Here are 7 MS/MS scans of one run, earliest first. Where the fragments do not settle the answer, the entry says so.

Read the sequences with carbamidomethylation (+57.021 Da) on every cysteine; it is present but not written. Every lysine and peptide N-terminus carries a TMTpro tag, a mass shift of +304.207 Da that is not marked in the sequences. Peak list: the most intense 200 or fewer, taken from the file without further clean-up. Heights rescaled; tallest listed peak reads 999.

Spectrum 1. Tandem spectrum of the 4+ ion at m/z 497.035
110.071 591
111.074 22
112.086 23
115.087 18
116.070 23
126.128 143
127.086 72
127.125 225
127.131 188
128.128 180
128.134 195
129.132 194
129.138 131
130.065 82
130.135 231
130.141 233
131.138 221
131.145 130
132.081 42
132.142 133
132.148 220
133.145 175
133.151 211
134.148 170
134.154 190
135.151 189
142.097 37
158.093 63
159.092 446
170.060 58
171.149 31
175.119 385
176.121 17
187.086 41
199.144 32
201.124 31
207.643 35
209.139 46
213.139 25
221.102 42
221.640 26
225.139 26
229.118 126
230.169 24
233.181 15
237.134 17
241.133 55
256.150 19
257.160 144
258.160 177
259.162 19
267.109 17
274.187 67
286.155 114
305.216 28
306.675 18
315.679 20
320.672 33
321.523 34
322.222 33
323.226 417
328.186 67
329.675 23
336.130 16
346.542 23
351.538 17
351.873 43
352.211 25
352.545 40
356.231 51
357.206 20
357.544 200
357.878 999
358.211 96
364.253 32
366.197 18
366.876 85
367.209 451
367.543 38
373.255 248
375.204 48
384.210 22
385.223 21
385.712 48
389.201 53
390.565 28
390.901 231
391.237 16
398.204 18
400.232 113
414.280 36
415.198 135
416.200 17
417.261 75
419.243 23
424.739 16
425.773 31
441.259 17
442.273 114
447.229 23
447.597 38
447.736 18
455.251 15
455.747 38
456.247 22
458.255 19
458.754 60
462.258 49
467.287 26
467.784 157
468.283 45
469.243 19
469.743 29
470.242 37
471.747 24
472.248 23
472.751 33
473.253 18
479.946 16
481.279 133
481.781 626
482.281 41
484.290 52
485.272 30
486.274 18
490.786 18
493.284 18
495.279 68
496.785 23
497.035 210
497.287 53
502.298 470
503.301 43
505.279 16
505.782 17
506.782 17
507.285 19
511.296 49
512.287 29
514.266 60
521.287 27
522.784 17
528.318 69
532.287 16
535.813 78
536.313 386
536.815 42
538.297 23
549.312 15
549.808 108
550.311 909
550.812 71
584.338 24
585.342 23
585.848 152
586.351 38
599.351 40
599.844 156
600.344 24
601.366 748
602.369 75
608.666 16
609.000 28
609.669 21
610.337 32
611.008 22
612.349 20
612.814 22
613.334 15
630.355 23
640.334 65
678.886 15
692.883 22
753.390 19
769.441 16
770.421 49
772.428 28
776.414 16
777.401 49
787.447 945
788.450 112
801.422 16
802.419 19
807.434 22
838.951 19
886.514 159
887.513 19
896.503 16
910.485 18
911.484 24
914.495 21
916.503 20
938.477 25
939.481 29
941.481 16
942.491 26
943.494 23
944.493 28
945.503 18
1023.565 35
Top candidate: no confident match

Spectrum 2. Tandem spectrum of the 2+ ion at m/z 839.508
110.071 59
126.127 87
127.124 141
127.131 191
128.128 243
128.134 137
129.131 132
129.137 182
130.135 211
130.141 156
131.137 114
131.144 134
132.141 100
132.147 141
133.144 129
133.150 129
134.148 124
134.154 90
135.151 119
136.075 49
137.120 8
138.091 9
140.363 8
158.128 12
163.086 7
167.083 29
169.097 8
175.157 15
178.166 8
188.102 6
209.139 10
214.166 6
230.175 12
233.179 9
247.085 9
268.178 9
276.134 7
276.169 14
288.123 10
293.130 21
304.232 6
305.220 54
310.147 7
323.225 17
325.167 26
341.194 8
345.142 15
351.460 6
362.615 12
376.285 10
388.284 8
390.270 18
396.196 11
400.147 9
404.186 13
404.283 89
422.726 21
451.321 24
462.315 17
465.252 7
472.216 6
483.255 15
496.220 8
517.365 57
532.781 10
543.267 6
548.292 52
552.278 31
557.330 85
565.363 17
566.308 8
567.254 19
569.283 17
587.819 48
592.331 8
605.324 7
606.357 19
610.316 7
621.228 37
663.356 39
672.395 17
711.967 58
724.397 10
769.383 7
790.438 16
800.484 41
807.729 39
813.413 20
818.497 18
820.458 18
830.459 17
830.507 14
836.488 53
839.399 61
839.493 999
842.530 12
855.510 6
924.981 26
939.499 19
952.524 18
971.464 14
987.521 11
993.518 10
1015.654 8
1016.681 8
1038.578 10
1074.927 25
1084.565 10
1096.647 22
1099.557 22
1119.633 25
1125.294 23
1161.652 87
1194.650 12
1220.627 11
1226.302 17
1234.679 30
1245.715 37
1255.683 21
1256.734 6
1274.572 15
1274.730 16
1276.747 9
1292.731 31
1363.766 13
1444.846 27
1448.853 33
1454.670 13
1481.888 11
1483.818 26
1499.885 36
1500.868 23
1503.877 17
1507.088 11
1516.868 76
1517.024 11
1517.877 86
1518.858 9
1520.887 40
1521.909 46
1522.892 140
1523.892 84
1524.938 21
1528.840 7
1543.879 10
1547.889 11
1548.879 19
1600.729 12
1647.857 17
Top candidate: VIPLDRDNK, about even, 50%; else anything else, about even, 50%
Peak labels: 126.127 is reporter, 127.124 is reporter, 127.131 is reporter, 128.128 is reporter, 128.134 is reporter, 129.131 is reporter, 129.137 is reporter, 130.135 is reporter, 130.141 is reporter, 131.137 is reporter, 131.144 is reporter, 132.141 is reporter, 132.147 is reporter, 133.144 is reporter, 133.150 is reporter, 134.148 is reporter, 134.154 is reporter, 135.151 is reporter, 376.285 is a1, 404.283 is b1, 451.321 is y1, 517.365 is b2, 557.330 is b7^2, 565.363 is y2, 663.356 is y3-NH3, 830.507 is precursor-H2O^2, 836.488 is y4, 842.530 is b5, 1096.647 is b7-NH3, 1161.652 is y7, 1256.734 is y8-H2O, 1274.730 is y8

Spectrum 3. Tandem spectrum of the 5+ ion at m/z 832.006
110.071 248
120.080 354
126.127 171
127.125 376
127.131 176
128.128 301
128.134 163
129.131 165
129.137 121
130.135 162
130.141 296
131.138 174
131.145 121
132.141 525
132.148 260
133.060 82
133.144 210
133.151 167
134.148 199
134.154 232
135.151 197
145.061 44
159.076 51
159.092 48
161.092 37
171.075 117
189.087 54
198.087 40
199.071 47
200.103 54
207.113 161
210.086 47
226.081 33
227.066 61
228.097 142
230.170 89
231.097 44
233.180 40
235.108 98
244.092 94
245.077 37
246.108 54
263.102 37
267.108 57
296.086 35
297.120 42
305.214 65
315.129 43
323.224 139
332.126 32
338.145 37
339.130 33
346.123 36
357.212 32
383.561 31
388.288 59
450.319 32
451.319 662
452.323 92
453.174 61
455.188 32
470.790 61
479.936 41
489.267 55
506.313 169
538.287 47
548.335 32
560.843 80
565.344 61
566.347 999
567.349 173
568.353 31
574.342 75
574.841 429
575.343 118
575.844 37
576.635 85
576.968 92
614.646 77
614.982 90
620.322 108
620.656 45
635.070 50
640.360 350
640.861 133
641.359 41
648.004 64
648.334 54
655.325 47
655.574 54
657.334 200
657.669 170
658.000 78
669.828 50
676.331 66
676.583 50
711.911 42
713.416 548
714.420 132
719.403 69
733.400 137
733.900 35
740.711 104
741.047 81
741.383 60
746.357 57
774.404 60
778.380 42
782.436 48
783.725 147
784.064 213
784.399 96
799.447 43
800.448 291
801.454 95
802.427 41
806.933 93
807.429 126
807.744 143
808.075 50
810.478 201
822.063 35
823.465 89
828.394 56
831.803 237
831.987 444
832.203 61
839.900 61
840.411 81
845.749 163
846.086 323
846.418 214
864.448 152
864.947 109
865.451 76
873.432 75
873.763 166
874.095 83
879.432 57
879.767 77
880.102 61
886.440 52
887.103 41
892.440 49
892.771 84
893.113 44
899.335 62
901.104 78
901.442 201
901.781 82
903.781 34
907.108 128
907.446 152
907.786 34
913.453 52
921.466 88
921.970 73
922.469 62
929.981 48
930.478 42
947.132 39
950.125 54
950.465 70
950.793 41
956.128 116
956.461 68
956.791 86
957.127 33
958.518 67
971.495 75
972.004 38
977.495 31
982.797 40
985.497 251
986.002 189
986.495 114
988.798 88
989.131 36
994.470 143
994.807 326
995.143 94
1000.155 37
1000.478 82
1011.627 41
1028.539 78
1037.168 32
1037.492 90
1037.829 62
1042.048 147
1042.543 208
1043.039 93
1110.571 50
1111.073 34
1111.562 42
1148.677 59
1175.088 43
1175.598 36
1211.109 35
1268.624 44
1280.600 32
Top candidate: not identified

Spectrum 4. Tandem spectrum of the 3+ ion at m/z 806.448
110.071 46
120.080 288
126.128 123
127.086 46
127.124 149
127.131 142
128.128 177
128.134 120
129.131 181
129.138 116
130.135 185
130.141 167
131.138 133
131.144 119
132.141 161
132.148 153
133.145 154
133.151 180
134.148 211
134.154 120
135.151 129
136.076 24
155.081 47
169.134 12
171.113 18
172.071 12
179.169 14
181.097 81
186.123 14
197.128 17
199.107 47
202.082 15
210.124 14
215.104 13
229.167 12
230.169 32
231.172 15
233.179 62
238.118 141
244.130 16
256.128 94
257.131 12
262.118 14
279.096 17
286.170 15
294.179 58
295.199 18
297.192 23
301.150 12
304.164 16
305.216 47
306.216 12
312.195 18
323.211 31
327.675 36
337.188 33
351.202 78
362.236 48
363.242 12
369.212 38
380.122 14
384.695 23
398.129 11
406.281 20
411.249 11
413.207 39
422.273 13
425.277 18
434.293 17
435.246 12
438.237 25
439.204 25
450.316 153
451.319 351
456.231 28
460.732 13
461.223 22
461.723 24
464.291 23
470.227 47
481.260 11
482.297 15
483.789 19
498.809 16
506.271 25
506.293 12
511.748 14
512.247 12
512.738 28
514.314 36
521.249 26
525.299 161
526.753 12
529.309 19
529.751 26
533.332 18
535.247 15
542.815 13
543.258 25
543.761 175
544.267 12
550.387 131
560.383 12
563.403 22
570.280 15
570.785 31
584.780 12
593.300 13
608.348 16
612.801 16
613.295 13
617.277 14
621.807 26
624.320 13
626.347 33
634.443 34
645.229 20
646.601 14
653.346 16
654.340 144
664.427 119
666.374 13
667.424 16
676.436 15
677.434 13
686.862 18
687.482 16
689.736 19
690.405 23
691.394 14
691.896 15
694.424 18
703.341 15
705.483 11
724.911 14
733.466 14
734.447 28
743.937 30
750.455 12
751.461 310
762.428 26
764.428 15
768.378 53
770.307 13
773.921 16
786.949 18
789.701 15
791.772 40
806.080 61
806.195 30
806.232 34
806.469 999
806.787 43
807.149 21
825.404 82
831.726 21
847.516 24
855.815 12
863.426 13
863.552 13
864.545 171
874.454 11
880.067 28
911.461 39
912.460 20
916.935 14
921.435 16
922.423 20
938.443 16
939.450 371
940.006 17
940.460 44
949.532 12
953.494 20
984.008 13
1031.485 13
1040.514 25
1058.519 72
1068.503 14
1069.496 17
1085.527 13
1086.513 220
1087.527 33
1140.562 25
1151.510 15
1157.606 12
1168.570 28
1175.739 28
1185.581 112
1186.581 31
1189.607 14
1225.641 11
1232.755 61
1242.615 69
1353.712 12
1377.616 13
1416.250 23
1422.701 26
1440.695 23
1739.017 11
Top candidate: GYENGNFVGPTIISNVK, highly likely, 90%
PTMs: only the fixed ones
Molecular formula: C97[13C]14H175N23[15N]4O32
Monoisotopic mass: 2416.3248 Da
Peak labels: 120.080 is immonium F, 126.128 is reporter, 127.086 is internal GP-CO, 127.124 is reporter, 127.131 is reporter, 128.128 is reporter, 128.134 is reporter, 129.131 is reporter, 129.138 is reporter, 130.135 is reporter, 130.141 is reporter, 131.138 is reporter, 131.144 is reporter, 132.141 is reporter, 132.148 is reporter, 133.145 is reporter, 133.151 is reporter, 134.148 is reporter, 134.154 is reporter, 135.151 is reporter, 136.076 is immonium Y, 155.081 is internal GP, 171.113 is internal PT-CO, 172.071 is internal NG, 181.097 is internal PT-H2O, 199.107 is internal PT, 202.082 is internal SN, 238.118 is internal GPT-H2O, 256.128 is internal GPT, 257.131 is internal GPT isotope, 262.118 is internal NF, 301.150 is internal SNV, 304.164 is internal FVG, 305.216 is whole tag, 362.236 is b1, 363.242 is b1 isotope, 369.212 is internal GPTI, 425.277 is internal PTII, 434.293 is y1-NH3, 451.319 is y1, 525.299 is b2, 550.387 is y2, 626.347 is a3, 654.340 is b3, 664.427 is y3, 751.461 is y4, 768.378 is b4, 825.404 is b5, 847.516 is y5-NH3, 864.545 is y5, 921.435 is b6-H2O, 922.423 is b6-NH3, 939.450 is b6, 940.460 is b6 isotope, 1058.519 is a7, 1068.503 is b7-H2O, 1069.496 is b7-NH3, 1086.513 is b7, 1168.570 is b8-NH3, 1175.739 is y8, 1185.581 is b8, 1186.581 is b8 isotope, 1232.755 is y9, 1242.615 is b9, 1422.701 is b11-H2O, 1440.695 is b11

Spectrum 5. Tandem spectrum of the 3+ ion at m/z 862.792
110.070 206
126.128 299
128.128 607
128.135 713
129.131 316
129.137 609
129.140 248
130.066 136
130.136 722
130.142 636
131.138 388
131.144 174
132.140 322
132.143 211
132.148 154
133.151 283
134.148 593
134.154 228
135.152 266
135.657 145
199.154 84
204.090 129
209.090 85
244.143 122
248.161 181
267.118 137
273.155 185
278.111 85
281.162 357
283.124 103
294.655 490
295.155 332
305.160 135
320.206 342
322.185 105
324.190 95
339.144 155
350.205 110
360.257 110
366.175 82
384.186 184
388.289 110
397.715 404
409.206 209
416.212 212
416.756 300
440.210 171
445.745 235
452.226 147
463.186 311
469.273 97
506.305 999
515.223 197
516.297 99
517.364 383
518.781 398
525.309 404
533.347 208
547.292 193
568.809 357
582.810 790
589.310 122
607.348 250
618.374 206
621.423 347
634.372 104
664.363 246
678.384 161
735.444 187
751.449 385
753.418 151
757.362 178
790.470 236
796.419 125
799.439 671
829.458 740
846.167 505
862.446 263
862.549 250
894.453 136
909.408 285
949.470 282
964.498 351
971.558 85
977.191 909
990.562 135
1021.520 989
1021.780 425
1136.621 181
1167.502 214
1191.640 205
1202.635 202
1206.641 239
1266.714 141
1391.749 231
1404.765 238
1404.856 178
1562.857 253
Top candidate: M[Oxidation]HPLPGTQLLDVAGGTGDIAFR, less likely, 25%; else anything else, more likely than not, 75%
Peak labels: 110.070 is immonium H, 126.128 is reporter, 128.128 is reporter, 128.135 is reporter, 129.131 is reporter, 129.137 is reporter, 129.140 is reporter, 130.136 is reporter, 130.142 is reporter, 131.138 is reporter, 131.144 is reporter, 132.140 is reporter, 132.143 is reporter, 132.148 is reporter, 133.151 is reporter, 134.148 is reporter, 134.154 is reporter, 135.152 is reporter, 305.160 is y2-NH3, 322.185 is y2, 384.186 is internal PGTQ, 506.305 is y4, 518.781 is b7-H2O^2, 525.309 is b2-CH4SO, 582.810 is b8-H2O^2, 589.310 is b2, 735.444 is b4-CH4SO, 753.418 is b11-H2O^2, 799.439 is b4, 894.453 is y18^2, 964.498 is y10, 990.562 is b7-CH4SO, 1206.641 is b21^2, 1391.749 is b10-NH3, 1404.765 is y14

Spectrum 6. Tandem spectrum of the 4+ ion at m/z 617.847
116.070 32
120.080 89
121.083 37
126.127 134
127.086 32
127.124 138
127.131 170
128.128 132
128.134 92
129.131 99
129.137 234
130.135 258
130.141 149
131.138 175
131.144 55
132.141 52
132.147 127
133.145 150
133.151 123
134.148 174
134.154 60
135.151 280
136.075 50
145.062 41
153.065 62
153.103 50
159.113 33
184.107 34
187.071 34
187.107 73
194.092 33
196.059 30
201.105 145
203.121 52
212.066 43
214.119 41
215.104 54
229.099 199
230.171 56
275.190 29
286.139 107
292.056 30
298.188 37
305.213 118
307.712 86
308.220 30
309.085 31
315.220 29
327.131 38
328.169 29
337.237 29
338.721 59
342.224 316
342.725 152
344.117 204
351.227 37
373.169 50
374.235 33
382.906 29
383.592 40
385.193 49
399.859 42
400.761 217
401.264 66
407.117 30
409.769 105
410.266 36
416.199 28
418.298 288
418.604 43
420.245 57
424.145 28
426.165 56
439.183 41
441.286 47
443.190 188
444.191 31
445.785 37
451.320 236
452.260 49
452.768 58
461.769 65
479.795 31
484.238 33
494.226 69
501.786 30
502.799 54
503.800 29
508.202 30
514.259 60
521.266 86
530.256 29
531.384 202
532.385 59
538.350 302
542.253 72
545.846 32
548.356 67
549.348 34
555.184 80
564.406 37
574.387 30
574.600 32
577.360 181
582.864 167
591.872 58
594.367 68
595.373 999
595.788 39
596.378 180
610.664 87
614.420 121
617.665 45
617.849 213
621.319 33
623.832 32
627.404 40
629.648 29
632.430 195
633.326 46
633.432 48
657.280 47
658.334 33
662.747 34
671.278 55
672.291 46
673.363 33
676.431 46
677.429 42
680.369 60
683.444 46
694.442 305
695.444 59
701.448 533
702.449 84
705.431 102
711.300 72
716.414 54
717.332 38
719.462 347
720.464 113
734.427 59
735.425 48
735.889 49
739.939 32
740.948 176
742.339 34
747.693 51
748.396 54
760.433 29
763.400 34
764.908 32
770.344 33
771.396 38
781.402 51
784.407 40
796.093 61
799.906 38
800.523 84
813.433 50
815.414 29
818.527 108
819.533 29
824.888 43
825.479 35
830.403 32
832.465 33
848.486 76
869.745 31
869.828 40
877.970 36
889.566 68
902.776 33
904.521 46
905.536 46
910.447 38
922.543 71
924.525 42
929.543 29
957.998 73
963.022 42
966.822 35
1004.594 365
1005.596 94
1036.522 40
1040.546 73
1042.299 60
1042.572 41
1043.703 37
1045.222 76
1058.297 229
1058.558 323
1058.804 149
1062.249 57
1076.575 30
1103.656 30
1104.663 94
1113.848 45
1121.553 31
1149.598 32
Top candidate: no reliable match

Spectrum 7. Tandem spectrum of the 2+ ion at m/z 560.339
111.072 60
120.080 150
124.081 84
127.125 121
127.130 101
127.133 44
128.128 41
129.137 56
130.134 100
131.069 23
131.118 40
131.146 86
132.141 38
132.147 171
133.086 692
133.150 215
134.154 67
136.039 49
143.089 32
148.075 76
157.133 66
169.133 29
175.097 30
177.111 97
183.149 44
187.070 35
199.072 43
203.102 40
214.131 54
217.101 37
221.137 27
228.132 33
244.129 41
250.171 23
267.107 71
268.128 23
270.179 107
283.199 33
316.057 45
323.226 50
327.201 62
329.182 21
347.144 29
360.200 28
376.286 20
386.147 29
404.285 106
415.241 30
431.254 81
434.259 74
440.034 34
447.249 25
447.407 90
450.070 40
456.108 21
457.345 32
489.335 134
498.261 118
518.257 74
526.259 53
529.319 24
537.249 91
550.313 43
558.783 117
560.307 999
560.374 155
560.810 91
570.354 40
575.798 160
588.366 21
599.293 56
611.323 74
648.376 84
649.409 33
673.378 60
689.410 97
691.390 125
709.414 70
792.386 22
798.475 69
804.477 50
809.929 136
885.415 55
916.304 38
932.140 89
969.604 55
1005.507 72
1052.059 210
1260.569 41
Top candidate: unassigned

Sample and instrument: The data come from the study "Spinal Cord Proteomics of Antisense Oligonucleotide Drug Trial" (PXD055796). The biological material was derived from Homo sapiens. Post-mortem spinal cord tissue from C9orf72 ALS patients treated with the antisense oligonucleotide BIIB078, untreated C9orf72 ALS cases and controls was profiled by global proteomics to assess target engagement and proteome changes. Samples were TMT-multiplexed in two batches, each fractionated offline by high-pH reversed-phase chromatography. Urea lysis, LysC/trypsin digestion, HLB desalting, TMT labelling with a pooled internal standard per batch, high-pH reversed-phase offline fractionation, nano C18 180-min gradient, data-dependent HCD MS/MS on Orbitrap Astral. Experimental condition: run type: fraction series; material: spinal cord tissue; extract: high-pH reversed-phase peptide fraction; fraction: 06. Proteins were cut into peptides with trypsin. Fragment spectra were generated by HCD and measured on Orbitrap Astral.